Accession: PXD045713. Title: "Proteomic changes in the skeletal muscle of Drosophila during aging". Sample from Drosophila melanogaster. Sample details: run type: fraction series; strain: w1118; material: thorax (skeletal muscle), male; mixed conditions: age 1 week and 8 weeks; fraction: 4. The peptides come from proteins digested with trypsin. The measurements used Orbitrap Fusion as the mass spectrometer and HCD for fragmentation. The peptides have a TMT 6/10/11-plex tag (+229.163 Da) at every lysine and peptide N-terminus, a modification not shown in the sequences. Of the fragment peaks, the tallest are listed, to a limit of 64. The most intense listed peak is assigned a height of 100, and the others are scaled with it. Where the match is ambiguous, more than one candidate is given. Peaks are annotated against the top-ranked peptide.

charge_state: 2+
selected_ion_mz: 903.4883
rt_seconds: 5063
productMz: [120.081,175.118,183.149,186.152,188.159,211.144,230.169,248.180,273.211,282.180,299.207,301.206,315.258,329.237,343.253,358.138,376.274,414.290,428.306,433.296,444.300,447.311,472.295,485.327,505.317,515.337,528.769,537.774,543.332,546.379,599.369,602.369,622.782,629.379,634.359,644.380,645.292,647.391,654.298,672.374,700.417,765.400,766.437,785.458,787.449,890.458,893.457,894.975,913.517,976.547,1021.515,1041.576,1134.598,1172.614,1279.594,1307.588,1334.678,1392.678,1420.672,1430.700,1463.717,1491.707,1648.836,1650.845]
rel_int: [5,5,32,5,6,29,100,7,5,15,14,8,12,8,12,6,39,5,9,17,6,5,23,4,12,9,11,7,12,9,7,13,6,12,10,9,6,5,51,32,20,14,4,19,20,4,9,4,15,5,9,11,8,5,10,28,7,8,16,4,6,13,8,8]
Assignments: 230.17 tag ion, 376.27 y1, 672.37 b4, 472.30 b2, 785.46 b5, 913.52 b6, 765.40 y4, 343.25 b1, 505.32 y2, 315.26 a1, 543.33 b3, 1041.58 b7, 634.36 y3, 644.38 a4, 515.34 a3, 893.46 y5, 1021.52 y6, 1134.60 y7, 1334.68 y9, 1463.72 y10, 444.30 a2, 1172.61 b8, 1430.70 b10, 894.98 prec-NH3²⁺
ID: LEAELQQMEEK
Confidence in the match: 0.99
Formula: C72[13C]8H134N16[15N]2O26S; Precursor mass error: -1.4 ppm; Share of listed intensity explained: 46%; Cleavages seen: 10 of 10; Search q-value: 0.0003; Precursor neutral mass: 1804.962 Da; Order not shown by the fragments: none